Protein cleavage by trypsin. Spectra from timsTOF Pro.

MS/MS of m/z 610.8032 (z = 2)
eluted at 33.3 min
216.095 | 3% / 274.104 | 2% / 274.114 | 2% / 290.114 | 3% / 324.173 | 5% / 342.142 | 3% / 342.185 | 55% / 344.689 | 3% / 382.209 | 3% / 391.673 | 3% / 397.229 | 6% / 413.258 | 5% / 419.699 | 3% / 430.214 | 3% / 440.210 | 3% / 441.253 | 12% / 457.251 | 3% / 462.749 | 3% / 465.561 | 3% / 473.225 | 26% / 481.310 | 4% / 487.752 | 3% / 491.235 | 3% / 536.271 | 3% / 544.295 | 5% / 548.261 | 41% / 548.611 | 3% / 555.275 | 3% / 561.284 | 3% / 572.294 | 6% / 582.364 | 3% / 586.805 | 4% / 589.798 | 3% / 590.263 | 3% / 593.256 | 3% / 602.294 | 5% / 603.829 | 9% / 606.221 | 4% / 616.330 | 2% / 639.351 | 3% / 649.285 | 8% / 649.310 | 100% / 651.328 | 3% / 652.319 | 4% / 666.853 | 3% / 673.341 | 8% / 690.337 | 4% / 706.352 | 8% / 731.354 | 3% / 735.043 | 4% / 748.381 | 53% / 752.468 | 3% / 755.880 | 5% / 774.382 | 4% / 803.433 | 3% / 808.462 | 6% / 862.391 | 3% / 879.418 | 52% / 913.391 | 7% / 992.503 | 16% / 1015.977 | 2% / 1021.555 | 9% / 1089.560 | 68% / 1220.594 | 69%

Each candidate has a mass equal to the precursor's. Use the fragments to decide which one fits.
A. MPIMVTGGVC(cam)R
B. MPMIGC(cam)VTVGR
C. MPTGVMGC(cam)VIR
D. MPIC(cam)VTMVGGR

Candidate A. Matched b and y ions by option: 12 for A, 4 for B, 2 for C and 5 for D.

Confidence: 99%
Ions assigned:
| m/z | ion |
|---|---|
| 324.173 | b3-H2O |
| 342.185 | b3 |
| 440.210 | y8²⁺ |
| 441.253 | int(PIMV) |
| 473.225 | b4 |
| 487.752 | y9-H2O²⁺ |
| 491.235 | y4 |
| 536.271 | y10-H2O²⁺ |
| 544.295 | a5 |
| 548.261 | y5 |
| 572.294 | b5 |
| 602.294 | precursor-NH3²⁺ |
| 649.310 | y6 |
| 673.341 | b6 |
| 731.354 | y7-NH3 |
| 748.381 | y7 |
| 862.391 | y8-NH3 |
| 879.418 | y8 |
| 992.503 | y9 |
| 1089.560 | y10 |
| 1220.594 | precursor |